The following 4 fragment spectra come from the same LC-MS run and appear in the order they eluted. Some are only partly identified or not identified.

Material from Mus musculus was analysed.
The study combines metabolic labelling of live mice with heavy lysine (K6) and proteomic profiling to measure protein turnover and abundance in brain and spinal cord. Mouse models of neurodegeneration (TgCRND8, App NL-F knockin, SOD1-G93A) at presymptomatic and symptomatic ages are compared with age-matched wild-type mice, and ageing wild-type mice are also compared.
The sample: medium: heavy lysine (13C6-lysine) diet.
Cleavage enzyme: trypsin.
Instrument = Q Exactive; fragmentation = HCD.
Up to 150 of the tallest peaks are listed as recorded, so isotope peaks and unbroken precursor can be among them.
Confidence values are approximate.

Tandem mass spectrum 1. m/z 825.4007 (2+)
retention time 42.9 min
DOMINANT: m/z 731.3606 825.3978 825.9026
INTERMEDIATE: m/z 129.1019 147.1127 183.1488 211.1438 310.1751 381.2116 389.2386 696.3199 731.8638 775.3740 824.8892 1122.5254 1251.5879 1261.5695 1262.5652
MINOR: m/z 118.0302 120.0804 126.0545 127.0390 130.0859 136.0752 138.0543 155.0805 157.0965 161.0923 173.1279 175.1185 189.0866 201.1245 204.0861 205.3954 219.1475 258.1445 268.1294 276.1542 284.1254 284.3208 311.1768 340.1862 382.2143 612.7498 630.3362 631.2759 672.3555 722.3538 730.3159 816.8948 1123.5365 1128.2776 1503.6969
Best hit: TSPIEGLSGNPADLEK with a sodium ion in place of a proton (+21.982 Da) (unlocalised) 0.40; alternatively something else 0.60
Fragment assignments: 129.1019 [y1-H2O], 130.0859 [y1-NH3], 147.1127 [y1], 161.0923 [a2], 173.1279 [int LS-CO], 183.1488 [int PI-CO], 189.0866 [b2], 201.1245 [int LS], 211.1438 [int PI], 258.1445 [a3], 268.1294 [b3-H2O], 276.1542 [y2], 340.1862 [int PIE], 381.2116 [b4-H2O], 382.2143 [b4-H2O 13C], 389.2386 [y3], 722.3538 [y14-H2O 2+], 731.3606 [y14 2+], 731.8638 [y14 2+ 13C], 816.8948 [precursor-NH3 2+], 825.3978 [precursor 2+], 825.9026 [precursor 2+ 13C], 1122.5254 [y11], 1123.5365 [y11 13C], 1251.5879 [y12], 1261.5695 [b13], 1262.5652 [b13 13C], 1503.6969 [b15]

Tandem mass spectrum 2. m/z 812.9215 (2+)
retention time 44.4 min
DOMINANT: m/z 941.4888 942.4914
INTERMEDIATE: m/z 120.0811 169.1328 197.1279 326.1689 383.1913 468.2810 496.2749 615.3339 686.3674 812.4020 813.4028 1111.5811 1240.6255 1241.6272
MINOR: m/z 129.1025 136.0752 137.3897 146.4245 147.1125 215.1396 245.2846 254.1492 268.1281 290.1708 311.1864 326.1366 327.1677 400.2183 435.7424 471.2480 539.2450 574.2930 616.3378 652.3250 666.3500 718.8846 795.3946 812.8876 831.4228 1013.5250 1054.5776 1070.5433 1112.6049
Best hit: TSPVEGLPGTAPDLE[+14.0157]K 0.90
Formula: C71H117N17O26
Protein match: Plasma membrane calcium-transporting ATPase 2 (Atp2b2, Q9R0K7)
Protein's organism: Mus musculus
Fragment assignments: 129.1025 [y1-H2O], 147.1125 [y1], 169.1328 [int PV-CO], 197.1279 [int PV], 268.1281 [b3-H2O], 290.1708 [y2], 326.1689 [int PVE], 327.1677 [int PGTA], 383.1913 [int PVEG], 471.2480 [y9 2+], 496.2749 [int PVEGL], 539.2450 [int PGTAPD], 615.3339 [y5], 616.3378 [y5 13C], 666.3500 [b7-H2O], 686.3674 [y6], 718.8846 [y14 2+], 941.4888 [y9], 942.4914 [y9 13C], 1054.5776 [y10], 1111.5811 [y11], 1240.6255 [y12], 1241.6272 [y12 13C]

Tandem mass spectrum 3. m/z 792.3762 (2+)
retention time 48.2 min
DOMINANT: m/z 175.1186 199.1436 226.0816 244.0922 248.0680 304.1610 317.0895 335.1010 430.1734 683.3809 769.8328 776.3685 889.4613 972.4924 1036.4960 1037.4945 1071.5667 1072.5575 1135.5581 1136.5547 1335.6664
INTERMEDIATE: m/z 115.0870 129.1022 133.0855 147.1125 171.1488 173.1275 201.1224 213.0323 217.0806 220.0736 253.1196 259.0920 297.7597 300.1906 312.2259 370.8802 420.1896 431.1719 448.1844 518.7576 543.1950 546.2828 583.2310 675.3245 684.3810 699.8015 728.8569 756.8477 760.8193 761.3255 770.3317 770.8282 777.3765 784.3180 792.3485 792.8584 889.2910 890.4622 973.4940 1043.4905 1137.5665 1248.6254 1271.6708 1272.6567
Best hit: SC[+57.0215]SIVM[+15.9949]LTELEER via the M+1 peak 0.99
Formula: C64H111N17O25S2
Protein match: Receptor-type tyrosine-protein phosphatase alpha (Ptpra, P18052)
Protein's organism: Mus musculus
Fragment assignments: 173.1275 [int SI-CO], 175.1186 [y1], 201.1224 [int SI], 220.0736 [a2], 248.0680 [b2], 259.0920 [int EE], 300.1906 [int SIV], 304.1610 [y2], 317.0895 [b3-H2O], 335.1010 [b3], 420.1896 [a4], 430.1734 [b4-H2O], 448.1844 [b4], 518.7576 [y8 2+], 546.2828 [y4], 675.3245 [y5], 776.3685 [y6], 777.3765 [y6 13C], 889.4613 [y7], 890.4622 [y7 13C], 972.4924 [y8-CH4SO], 973.4940 [y8-CH4SO 13C], 1036.4960 [y8], 1037.4945 [y8 13C], 1071.5667 [y9-CH4SO], 1135.5581 [y9], 1136.5547 [y9 13C], 1137.5665 [y9 13C2], 1248.6254 [y10], 1271.6708 [y11-CH4SO], 1335.6664 [y11]

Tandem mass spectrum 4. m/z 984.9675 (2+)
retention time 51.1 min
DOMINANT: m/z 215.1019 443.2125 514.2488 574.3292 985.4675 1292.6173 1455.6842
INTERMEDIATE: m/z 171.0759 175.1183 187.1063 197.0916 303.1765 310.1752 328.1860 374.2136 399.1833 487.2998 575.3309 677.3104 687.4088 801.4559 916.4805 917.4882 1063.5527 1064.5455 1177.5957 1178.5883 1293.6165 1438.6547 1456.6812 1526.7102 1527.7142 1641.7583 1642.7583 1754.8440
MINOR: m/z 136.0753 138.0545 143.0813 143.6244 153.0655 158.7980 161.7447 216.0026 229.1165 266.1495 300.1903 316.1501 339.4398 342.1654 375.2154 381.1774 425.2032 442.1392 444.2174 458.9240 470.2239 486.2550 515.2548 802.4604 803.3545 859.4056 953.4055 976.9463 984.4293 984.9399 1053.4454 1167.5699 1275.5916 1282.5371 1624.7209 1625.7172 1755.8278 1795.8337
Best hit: [+26.0157]-TSIDAYDNFDNISLAQR 0.85; alternatively something else 0.15
Fragment assignments: 136.0753 [imm(Y)], 175.1183 [y1], 187.1063 [a2], 197.0916 [b2-H2O], 215.1019 [b2], 229.1165 [int ID], 300.1903 [a3], 303.1765 [y2], 310.1752 [b3-H2O], 316.1501 [int SID], 328.1860 [b3], 374.2136 [y3], 375.2154 [y3 13C], 425.2032 [b4-H2O], 443.2125 [b4], 444.2174 [b4 13C], 486.2550 [a5], 487.2998 [y4], 514.2488 [b5], 515.2548 [b5 13C], 574.3292 [y5], 575.3309 [y5 13C], 677.3104 [b6], 687.4088 [y6], 801.4559 [y7], 802.4604 [y7 13C], 916.4805 [y8], 917.4882 [y8 13C], 1053.4454 [b9], 1063.5527 [y9], 1177.5957 [y10], 1275.5916 [y11-NH3], 1292.6173 [y11], 1293.6165 [y11 13C], 1438.6547 [y12-NH3], 1455.6842 [y12], 1456.6812 [y12 13C], 1526.7102 [y13], 1527.7142 [y13 13C], 1624.7209 [y14-NH3], 1625.7172 [y14-NH3 13C], 1641.7583 [y14], 1642.7583 [y14 13C], 1754.8440 [y15]